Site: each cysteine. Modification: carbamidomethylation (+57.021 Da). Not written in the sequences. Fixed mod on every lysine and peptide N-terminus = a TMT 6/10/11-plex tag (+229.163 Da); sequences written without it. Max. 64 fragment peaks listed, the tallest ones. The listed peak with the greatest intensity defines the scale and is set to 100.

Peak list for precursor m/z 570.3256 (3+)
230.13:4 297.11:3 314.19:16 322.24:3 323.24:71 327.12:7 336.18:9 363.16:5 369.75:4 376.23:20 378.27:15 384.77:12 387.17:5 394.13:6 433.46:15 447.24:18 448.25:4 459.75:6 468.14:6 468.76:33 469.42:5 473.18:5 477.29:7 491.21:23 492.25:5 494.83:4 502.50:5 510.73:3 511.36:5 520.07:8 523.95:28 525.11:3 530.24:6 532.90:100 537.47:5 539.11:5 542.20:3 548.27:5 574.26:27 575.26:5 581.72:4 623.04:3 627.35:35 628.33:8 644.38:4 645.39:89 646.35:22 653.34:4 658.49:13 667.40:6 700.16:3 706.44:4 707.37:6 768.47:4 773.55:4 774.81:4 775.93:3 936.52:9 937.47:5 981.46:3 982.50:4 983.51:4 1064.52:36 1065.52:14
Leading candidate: ENTPPPAQPTAK (prob. 99%)
Mods: only the fixed ones | Monoisotopic mass: 1707.9561 Da | Matched intensity: 73% | Protein match: C-CAP/cofactor C-like domain-containing protein (PECAL_5P07310, A0A8J2SYG5) | Location: 225-236 | Protein's organism: Pelagomonas calceolata
Annotated peaks: 323.24 y(4)^2 | 336.18 b(4)^2 | 376.23 y(1) | 384.77 b(5)^2 | 387.17 y(5)^2 | 433.46 b(6)^2 | 447.24 y(2) | 448.25 y(2) iso1 | 468.76 b(7)^2 | 473.18 b(2) | 523.95 b(8)-18^2 | 532.90 b(8)^2 | 548.27 y(3) | 574.26 b(3) | 575.26 b(3) iso1 | 627.35 y(4)-18 | 645.39 y(4) | 646.35 y(4) iso1 | 653.34 b(4)-18 | 658.49 b(11)-18^2 | 768.47 b(5) | 773.55 y(5) | 936.52 b(7) | 937.47 b(7) iso1 | 1064.52 b(8) | 1065.52 b(8) iso1

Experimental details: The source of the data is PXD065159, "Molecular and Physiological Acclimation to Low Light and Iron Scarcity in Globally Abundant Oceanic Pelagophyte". Organism of origin: Pelagomonas calceolata. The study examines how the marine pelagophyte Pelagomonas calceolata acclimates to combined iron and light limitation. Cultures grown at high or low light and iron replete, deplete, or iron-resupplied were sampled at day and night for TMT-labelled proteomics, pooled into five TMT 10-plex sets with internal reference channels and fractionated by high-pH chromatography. Experimental condition: strain: CCMP1756; material: cells; medium: Aquil synthetic seawater; mixed conditions: iron replete, deplete and resupply at high and low light, day and night, plus pooled reference; fraction: 3. The proteins were cleaved with trypsin. Mass spectrometer LTQ Orbitrap Velos, fragmentation CID. Expect fragment mass errors of up to 0.5 m/z.